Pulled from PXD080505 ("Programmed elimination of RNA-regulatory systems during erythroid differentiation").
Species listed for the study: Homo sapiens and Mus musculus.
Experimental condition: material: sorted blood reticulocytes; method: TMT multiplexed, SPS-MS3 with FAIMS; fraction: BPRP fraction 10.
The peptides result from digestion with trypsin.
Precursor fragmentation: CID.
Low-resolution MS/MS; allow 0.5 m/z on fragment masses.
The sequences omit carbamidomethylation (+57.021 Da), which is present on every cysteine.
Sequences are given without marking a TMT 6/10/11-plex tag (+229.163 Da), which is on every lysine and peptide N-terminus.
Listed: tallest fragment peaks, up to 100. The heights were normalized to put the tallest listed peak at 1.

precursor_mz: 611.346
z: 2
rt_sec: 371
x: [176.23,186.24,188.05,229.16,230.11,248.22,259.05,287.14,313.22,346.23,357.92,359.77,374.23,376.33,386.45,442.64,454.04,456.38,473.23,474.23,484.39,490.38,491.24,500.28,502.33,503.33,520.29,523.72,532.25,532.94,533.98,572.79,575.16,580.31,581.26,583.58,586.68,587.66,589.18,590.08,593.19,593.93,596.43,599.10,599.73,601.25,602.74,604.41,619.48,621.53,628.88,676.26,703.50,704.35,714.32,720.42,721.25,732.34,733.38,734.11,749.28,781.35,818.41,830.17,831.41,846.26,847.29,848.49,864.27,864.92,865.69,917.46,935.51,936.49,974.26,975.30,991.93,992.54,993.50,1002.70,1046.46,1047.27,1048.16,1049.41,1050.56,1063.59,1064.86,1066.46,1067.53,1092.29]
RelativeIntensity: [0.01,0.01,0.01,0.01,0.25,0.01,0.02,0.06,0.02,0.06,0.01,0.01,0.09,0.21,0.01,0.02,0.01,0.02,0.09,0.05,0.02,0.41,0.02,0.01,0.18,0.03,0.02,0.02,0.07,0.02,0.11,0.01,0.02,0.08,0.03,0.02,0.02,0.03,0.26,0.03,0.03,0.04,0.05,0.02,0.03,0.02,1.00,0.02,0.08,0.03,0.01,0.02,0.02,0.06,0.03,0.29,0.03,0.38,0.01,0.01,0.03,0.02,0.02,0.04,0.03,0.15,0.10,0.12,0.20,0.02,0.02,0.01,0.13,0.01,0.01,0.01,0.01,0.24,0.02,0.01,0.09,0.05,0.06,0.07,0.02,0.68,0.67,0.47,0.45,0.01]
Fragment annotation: 376.33 -> y1, 490.38 -> y2, 619.48 -> y3, 720.42 -> y4, 848.49 -> y5, 935.51 -> y6, 287.14 -> b1, 374.23 -> b2, 502.33 -> b3, 732.34 -> b5, 473.23 -> y2-NH3, 484.39 -> b3-H2O, 714.32 -> b5-H2O, 346.23 -> a2, 704.35 -> a5, 818.41 -> a6, 602.74 -> precursor-H2O 2+, 491.24 -> y2 isotope, 503.33 -> b3 isotope, 721.25 -> y4 isotope, 733.38 -> b5 isotope, 936.49 -> y6 isotope
Best match: GSQTENK
Certainty: firm, 99%
Modifications: only the fixed ones | Elemental formula: C45[13C]8H90N12[15N]2O18 | Theoretical neutral mass: 1220.6767 Da | Intensity explained: 40% | Backbone bonds with an ion: 6 of 6 | Protein match: Sesquipedalian-2 (Pheta2, Q14B98) | Protein positions: 248-254 | Order not fixed by the main ion series: none